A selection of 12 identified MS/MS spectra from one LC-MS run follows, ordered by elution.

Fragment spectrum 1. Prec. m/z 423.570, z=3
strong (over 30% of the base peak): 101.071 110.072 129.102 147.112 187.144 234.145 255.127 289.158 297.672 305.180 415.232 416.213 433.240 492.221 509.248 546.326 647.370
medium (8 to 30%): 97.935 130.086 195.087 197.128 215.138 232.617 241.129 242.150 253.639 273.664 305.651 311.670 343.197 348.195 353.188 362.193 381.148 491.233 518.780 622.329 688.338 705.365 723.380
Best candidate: KDHGAITIQASK
Confidence: confident, 99%
Modifications: none; Share of listed intensity explained: 81%; Order not shown by the fragments: K1-A5
What each peak is: 647.37 -> y6; 129.10 -> y1-H2O; 433.24 -> y4; 416.21 -> y4-NH3; 509.25 -> b5; 305.18 -> y3; 546.33 -> y5; 492.22 -> b5-NH3; 187.14 -> int IT-CO; 234.15 -> y2; 110.07 -> Imm-H; 415.23 -> y4-H2O; 255.13 -> b5²⁺; 147.11 -> y1; 101.07 -> Imm-Q; 723.38 -> b7; 705.37 -> b7-H2O; 362.19 -> b7²⁺; 311.67 -> b6²⁺; 353.19 -> a3; 130.09 -> y1-NH3; 215.14 -> int IT; 381.15 -> int DHGA; 491.23 -> b5-H2O; 242.15 -> int IQ; 273.66 -> y5²⁺; 622.33 -> b6; 343.20 -> int TIQ; 195.09 -> int HG; 197.13 -> int IT-H2O

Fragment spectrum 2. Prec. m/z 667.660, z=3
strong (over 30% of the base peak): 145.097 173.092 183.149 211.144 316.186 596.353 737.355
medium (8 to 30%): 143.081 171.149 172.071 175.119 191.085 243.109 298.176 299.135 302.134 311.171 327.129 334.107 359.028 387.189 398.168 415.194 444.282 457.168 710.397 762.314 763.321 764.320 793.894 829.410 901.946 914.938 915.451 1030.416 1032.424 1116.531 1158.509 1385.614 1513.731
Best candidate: TAGNAIGQSHYDENVKPLS
Confidence: probable, 90%
Modifications: none; Share of listed intensity explained: 57%; Order not shown by the fragments: T1-A2, G3-N4, G7-V15, P17-S19
What each peak is: 145.10 -> a2; 316.19 -> y3; 173.09 -> b2; 211.14 -> int PL; 183.15 -> int PL-CO; 737.36 -> y13²⁺; 243.11 -> int AGN; 793.89 -> y14²⁺; 914.94 -> y17²⁺; 444.28 -> y4; 398.17 -> b5-NH3; 327.13 -> b4-NH3; 415.19 -> b5; 172.07 -> int GN; 829.41 -> y15²⁺; 298.18 -> y3-H2O

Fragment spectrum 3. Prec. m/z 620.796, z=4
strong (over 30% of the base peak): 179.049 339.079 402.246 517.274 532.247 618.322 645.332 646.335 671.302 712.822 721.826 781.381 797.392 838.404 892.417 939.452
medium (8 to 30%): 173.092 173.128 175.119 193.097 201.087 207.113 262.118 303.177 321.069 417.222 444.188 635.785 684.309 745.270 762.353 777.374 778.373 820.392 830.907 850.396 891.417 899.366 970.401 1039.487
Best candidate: DGQC[+57.0215]HFKPGSVGATVTGYTDVQR
Confidence: confident, 99%
Modifications: carbamidomethylation on C4; Share of listed intensity explained: 54%; Order not shown by the fragments: D1-F6, K7-G12
What each peak is: 618.32 -> y5; 838.40 -> y7; 712.82 -> b14-H2O²⁺; 517.27 -> y4; 781.38 -> y6; 402.25 -> y3; 721.83 -> b14²⁺; 939.45 -> y8; 671.30 -> b13²⁺; 175.12 -> y1; 745.27 -> b6; 173.09 -> int AT; 820.39 -> y7-H2O; 303.18 -> y2; 762.35 -> b15-H2O²⁺; 850.40 -> b17²⁺; 635.79 -> b12²⁺

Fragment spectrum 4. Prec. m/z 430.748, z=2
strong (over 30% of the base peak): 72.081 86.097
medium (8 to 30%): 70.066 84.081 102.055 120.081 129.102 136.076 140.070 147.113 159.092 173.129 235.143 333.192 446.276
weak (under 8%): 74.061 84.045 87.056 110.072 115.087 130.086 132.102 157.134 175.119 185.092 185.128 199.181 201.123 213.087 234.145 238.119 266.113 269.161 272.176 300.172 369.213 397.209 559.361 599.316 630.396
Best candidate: ETALLWK
Confidence: confident, 99%
Modifications: none; Share of listed intensity explained: 60%; Order not shown by the fragments: E1-T2
What each peak is: 86.10 -> Imm-L/I; 333.19 -> y2; 147.11 -> y1; 446.28 -> y3; 129.10 -> y1-H2O; 102.06 -> a1; 84.08 -> Imm-K-NH3; 159.09 -> Imm-W; 130.09 -> y1-NH3; 157.13 -> int AL-CO; 84.05 -> Imm-E-H2O; 74.06 -> Imm-T; 559.36 -> y4; 630.40 -> y5; 300.17 -> int LW; 185.13 -> int AL; 213.09 -> b2-H2O; 272.18 -> int LW-CO; 397.21 -> b4-H2O

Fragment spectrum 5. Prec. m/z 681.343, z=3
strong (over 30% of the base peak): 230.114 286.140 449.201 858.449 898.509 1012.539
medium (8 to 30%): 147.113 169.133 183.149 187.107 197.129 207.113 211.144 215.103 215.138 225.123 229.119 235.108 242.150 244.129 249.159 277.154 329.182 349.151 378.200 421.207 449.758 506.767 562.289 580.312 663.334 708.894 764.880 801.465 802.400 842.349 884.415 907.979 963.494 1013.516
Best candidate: LQAYHSQTTPLIDYYTK
Confidence: probable, 90%
Modifications: none; Share of listed intensity explained: 15%; Order not shown by the fragments: L1-Q2, A3-T9, P10-L11, I12-T16
What each peak is: 1012.54 -> y8; 242.15 -> b2; 225.12 -> b2-NH3; 663.33 -> y11-NH3²⁺; 147.11 -> y1; 506.77 -> y8²⁺; 802.40 -> y6

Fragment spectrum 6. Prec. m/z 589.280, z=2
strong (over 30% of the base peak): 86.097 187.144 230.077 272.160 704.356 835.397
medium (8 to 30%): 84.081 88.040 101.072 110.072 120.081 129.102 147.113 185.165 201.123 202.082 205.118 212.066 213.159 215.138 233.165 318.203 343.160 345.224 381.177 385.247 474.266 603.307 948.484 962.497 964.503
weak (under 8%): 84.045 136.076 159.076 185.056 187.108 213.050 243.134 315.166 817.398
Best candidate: DNLMTEELGR
Confidence: confident, 99%
Modifications: none; Share of listed intensity explained: 56%; Order not shown by the fragments: D1-N2, L8-R10
What each peak is: 230.08 -> b2; 86.10 -> Imm-L/I; 704.36 -> y6; 835.40 -> y7; 343.16 -> b3; 215.14 -> int EL-CO; 603.31 -> y5; 88.04 -> a1; 474.27 -> y4; 345.22 -> y3; 948.48 -> y8; 212.07 -> b2-H2O; 202.08 -> a2; 243.13 -> int EL; 84.05 -> Imm-E-H2O; 213.05 -> b2-NH3; 315.17 -> a3

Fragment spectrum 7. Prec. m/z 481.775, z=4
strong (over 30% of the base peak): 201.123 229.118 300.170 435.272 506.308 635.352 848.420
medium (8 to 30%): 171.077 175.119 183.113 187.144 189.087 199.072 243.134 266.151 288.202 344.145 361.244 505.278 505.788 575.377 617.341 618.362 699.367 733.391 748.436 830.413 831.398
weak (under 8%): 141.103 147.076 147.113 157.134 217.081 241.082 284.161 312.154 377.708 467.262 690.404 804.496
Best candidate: LDIKEHSGLQLDTLTLK
Confidence: probable, 90%
Modifications: none; Share of listed intensity explained: 23%; Order not shown by the fragments: L1-D2, I3-E5, H6-L11, T13-L14, T15-L16
What each peak is: 229.12 -> b2; 201.12 -> a2; 300.17 -> b5²⁺; 361.24 -> y3; 575.38 -> y5; 147.11 -> y1; 690.40 -> y6

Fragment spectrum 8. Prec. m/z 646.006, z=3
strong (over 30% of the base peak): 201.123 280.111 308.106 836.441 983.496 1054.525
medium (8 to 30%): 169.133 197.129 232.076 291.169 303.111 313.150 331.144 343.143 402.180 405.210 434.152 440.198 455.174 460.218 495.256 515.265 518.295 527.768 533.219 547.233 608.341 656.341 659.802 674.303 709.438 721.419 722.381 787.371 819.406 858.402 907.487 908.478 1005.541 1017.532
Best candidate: LKDLEGASNTADLLNSFK
Confidence: probable, 90%
Modifications: none; Share of listed intensity explained: 19%; Order not shown by the fragments: L1-T10, N15-K18
What each peak is: 836.44 -> y7; 515.27 -> b10²⁺; 495.26 -> y4; 608.34 -> y5; 907.49 -> y8; 721.42 -> y6; 291.17 -> b5-H2O²⁺

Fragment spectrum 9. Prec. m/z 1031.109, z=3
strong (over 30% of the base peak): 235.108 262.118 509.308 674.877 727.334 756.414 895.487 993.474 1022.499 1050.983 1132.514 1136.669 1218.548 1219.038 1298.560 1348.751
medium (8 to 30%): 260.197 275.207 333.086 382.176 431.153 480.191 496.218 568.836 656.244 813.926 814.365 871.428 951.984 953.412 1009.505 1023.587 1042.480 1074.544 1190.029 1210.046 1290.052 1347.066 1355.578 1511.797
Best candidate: SFFNC[+57.0215]GDYDDEDDYPDLKGTLDAYKK
Confidence: confident, 99%
Modifications: carbamidomethylation on C5; Share of listed intensity explained: 75%; Order not shown by the fragments: S1-F2, D10-E11, P15-D16, G19-D22, A23-Y24
What each peak is: 235.11 -> b2; 1348.75 -> y12; 895.49 -> y8; 1218.55 -> y21²⁺; 1132.51 -> y19²⁺; 674.88 -> y12²⁺; 509.31 -> y4; 756.41 -> y13²⁺; 262.12 -> int FN; 1136.67 -> y10; 1298.56 -> y22²⁺; 1050.98 -> y18²⁺; 993.47 -> y17²⁺; 275.21 -> y2; 1355.58 -> y23²⁺; 1511.80 -> y13; 333.09 -> int C[+57.0215]GD; 382.18 -> b3; 1023.59 -> y9; 1347.07 -> y23-NH3²⁺; 656.24 -> b5; 568.84 -> y10²⁺; 871.43 -> y15²⁺; 496.22 -> b4; 1042.48 -> y18-NH3²⁺; 1190.03 -> y20²⁺; 1290.05 -> y22-NH3²⁺; 813.93 -> y14²⁺

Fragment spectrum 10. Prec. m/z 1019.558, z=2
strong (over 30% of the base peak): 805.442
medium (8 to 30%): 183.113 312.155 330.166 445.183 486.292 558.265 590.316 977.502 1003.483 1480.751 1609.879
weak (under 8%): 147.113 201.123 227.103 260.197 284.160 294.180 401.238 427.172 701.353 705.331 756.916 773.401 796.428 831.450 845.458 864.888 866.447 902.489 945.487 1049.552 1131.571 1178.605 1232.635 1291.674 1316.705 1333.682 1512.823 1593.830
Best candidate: LSEVPPVGTELATVQEQLK
Confidence: probable, 90%
Modifications: none; Share of listed intensity explained: 49%; Order not shown by the fragments: L1-S2, P6-V7, G8-Q17
What each peak is: 805.44 -> y15²⁺; 1609.88 -> y15; 312.16 -> b3-H2O; 330.17 -> b3; 183.11 -> b2-H2O; 1316.71 -> y12; 201.12 -> b2; 260.20 -> y2; 1512.82 -> y14; 294.18 -> int VPP; 147.11 -> y1; 756.92 -> y14²⁺

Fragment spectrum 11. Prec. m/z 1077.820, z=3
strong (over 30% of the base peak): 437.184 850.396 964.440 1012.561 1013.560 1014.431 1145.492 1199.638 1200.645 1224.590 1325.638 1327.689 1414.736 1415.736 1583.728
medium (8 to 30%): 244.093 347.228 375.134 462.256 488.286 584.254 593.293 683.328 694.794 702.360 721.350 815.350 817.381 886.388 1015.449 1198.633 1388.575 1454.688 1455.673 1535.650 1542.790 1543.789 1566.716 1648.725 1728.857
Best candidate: KAQEENDAQMQDFIEETFLNEQMDSIK
Confidence: confident, 99%
Modifications: none; Share of listed intensity explained: 47%; Order not shown by the fragments: K1-D7, Q9-M10, Q11-D12, F18-L19, S25-K27
What each peak is: 964.44 -> y8; 1224.59 -> y10; 1325.64 -> y11; 1583.73 -> y13; 850.40 -> y7; 1145.49 -> b10; 886.39 -> b8; 1454.69 -> y12; 721.35 -> y6; 815.35 -> b7; 375.13 -> int MQD; 462.26 -> y4; 1388.58 -> b12; 244.09 -> int EN; 694.79 -> b12²⁺; 1535.65 -> b13; 347.23 -> y3; 593.29 -> y5; 1648.73 -> b14; 1566.72 -> y13-NH3

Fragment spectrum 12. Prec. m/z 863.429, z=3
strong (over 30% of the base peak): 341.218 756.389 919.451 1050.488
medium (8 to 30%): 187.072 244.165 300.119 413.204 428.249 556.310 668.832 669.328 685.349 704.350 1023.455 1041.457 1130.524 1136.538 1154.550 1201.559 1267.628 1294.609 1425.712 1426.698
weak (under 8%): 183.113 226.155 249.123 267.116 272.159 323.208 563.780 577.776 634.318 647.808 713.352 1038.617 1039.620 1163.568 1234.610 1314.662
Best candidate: EFLDLGHNDLISALMYAEGASPPK
Confidence: confident, 99%
Modifications: none; Share of listed intensity explained: 78%; Order not shown by the fragments: E1-D9, G19-A20, P23-K24
What each peak is: 341.22 -> y3; 919.45 -> y9; 756.39 -> y8; 1050.49 -> y10; 244.17 -> y2; 1154.55 -> b10; 556.31 -> y6; 428.25 -> y4; 669.33 -> b12-NH3²⁺; 704.35 -> b13-H2O²⁺; 668.83 -> b12-H2O²⁺; 685.35 -> y7; 1041.46 -> b9; 1267.63 -> b11; 1023.46 -> b9-H2O; 1136.54 -> b10-H2O; 187.07 -> int EG; 1163.57 -> y11; 272.16 -> int ISA; 323.21 -> y3-H2O; 577.78 -> b10²⁺; 249.12 -> a2; 226.16 -> y2-H2O; 713.35 -> b13²⁺; 1234.61 -> y12; 634.32 -> b11²⁺

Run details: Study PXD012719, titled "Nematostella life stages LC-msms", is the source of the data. This sample is of Nematostella vectensis origin. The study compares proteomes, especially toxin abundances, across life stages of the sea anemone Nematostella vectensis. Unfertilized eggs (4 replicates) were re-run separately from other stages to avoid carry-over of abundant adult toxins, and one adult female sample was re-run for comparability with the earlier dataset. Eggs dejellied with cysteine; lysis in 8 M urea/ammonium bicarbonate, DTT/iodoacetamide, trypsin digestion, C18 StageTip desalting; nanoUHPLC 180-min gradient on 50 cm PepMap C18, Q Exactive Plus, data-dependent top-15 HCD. Proteins were digested with trypsin. Note that fragmentation was by HCD.